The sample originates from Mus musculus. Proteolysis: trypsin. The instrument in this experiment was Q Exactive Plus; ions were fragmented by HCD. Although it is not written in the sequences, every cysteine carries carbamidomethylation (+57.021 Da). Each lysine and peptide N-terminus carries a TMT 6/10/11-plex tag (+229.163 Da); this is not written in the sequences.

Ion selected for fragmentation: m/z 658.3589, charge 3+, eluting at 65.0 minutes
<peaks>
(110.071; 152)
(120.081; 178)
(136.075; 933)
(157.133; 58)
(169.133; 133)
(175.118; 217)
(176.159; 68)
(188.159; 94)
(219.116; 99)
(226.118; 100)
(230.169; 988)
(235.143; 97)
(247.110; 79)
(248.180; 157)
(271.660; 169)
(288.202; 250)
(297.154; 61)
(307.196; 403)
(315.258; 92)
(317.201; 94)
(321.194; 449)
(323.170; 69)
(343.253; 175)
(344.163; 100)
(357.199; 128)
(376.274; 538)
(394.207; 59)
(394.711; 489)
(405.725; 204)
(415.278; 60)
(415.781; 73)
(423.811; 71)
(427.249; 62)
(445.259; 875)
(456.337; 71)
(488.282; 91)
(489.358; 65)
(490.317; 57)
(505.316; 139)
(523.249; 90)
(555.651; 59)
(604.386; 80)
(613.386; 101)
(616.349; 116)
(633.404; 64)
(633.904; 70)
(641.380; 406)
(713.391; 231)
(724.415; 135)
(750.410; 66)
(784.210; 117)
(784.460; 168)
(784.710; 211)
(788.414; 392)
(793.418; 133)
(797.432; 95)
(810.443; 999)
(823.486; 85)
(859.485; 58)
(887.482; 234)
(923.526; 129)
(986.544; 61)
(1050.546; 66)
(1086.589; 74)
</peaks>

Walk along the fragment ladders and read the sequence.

Since the precursor at m/z 658.3589 has charge 3+, its neutral mass is 1972.055 Da.

y-ion series, C-terminus onward, starting at 19.018 (water plus a proton):
y1 175.118: +156.100 = R
y2 288.202: +113.084 = L/I
y4 488.282: +200.080 = a gap that may be A + E (this step gives no order)
y6 713.391: +225.109 = a gap that may be P + Q (this step gives no order)
y7 810.443: +97.052 = P
y8 923.526: +113.083 = L/I
y9 1086.589: +163.063 = Y
From: last y ion; to: whole peptide (MH+); difference: 886.47 = a gap, left open

b series, reading in from the N-terminus, initial value a proton (1.007):
b1 317.201: +316.194 = S with the terminal +229.16
b2 445.259: +128.058 = Q
b4 641.380: +196.121 = a gap that may be P + V (this step gives no order)
b5 788.414: +147.034 = M(+15.99)
b6 887.482: +99.068 = V
b7 1050.546: +163.064 = Y

Sequence with mass gaps: SQ<196.121>M(+15.99)VYLP<225.109><200.080>LR. Mass does not tell L from I, so L stands for either.

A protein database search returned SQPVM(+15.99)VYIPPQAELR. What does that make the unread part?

Gap 196.121 -> PV (196.121)
Gap 225.109 -> PQ (225.111)
Gap 200.080 -> AE (200.080)
The peptide's calculated mass is 1972.065 Da.

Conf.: almost certain
Identified fragments: 810.443 y7, 230.169 cleaved tag, 136.075 Imm-Y, 445.259 b2, 641.380 b4, 788.414 b5, 288.202 y2, 887.482 b6, 713.391 y6, 175.118 y1, 405.725 y7++, 724.415 b5-CH4SO, 793.418 y7-NH3, 923.526 y8, 357.199 y6++, 613.386 a4, 226.118 int QP, 344.163 int PVM(+15.99), 219.116 int VM(+15.99)-CO, 317.201 b1, 488.282 y4, 523.249 int PPQAE, 823.486 b6-CH4SO, 247.110 int VM(+15.99), 1086.589 y9, 323.170 int PPQ, 1050.546 b7, 427.249 b2-H2O, 986.544 b7-CH4SO, 297.154 int PQA, 394.207 int PPQA, 859.485 a6